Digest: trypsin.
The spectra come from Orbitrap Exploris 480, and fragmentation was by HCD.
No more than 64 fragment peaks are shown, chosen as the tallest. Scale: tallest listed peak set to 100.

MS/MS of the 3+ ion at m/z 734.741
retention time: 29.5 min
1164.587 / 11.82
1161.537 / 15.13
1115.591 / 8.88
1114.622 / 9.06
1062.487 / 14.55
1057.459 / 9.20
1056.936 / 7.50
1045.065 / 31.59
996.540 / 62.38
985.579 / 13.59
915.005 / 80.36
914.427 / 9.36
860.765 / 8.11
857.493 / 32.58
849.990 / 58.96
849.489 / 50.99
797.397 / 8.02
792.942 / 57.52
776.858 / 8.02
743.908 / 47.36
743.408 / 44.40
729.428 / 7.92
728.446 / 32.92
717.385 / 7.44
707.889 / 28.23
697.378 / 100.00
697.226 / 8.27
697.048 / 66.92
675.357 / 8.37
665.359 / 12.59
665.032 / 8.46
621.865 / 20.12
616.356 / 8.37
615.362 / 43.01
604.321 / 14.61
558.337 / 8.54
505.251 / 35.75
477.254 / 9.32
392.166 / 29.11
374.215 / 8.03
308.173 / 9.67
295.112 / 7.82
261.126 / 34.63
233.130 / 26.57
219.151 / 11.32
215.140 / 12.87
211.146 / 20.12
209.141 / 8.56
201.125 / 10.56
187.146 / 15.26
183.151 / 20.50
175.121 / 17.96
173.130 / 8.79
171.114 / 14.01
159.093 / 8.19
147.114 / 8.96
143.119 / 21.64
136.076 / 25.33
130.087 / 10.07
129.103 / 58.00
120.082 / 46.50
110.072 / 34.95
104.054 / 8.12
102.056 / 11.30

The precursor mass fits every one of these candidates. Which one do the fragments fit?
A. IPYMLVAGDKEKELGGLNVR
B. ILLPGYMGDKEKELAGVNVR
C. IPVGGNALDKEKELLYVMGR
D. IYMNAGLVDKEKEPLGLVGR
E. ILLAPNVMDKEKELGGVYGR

Answer: A

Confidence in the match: 99%
Ion assignments:
  102.056 Imm-E
  104.054 Imm-M
  136.076 Imm-Y
  143.119 int VA-CO
  171.114 int VA
  175.121 y1+
  183.151 a2+
  211.146 b2+
  233.130 int PY-CO
  261.126 int PY
  295.112 int YM
  374.215 b3+
  392.166 int PYM
  477.254 a4+
  505.251 b4+
  558.337 y5+
  604.321 int PYMLV
  615.362 y6+
  621.865 y11++
  675.357 int PYMLVA
  697.048 y19+++
  697.378 y19+++ M+1
  707.889 y13++
  728.446 y7+
  743.408 y14++
  743.908 y14++ M+1
  792.942 y15++
  849.489 y16++
  849.990 y16++ M+1
  857.493 y8+
  915.005 y17++
  985.579 y9+
  996.540 y18++
  1045.065 y19++
  1114.622 y10+